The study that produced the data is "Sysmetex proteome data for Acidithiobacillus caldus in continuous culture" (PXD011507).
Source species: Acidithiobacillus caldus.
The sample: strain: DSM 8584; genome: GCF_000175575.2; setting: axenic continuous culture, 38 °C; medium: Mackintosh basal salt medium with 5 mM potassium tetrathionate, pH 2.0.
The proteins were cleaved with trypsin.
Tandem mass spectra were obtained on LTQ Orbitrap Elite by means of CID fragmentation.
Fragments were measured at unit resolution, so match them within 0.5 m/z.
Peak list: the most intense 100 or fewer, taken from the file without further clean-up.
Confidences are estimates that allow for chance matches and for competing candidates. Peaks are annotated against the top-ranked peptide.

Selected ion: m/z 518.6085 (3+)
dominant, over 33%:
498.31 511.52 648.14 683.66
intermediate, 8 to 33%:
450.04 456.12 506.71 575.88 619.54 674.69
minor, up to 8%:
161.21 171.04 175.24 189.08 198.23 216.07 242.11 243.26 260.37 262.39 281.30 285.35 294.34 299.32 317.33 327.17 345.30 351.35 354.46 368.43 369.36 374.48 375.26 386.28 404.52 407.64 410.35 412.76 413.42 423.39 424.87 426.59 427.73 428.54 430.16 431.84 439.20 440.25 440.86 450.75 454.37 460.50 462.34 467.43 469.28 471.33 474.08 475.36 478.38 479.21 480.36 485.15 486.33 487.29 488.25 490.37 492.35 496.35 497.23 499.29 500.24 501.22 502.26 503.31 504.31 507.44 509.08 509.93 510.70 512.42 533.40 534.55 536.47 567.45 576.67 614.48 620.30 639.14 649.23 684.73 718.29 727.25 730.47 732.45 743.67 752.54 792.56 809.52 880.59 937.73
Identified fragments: y10(2+) = 511.52; y11(2+) +E = 575.88; y12(2+) +S = 619.54; y13(2+) +G = 648.14; y14(2+) +A = 683.66; y14(3+) = 456.12; y15(2+) +S = 727.25; b2 +TS = 189.08; y14-18(3+) = 450.04; b2-18 = 171.04; b3-18 = 242.11; a2 = 161.21; y14-18(2+) or y14-17(2+) = 674.69
Suggested sequence: TSAGSEPAPVAPASRR
Reliability: 90%
Modifications: none
Monoisotopic mass: 1552.7958 Da
Intensity explained: 63%
Bonds covered: 6 of 15
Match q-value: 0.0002
Neutral mass: 1552.804 Da
Order taken from the database: P7-R16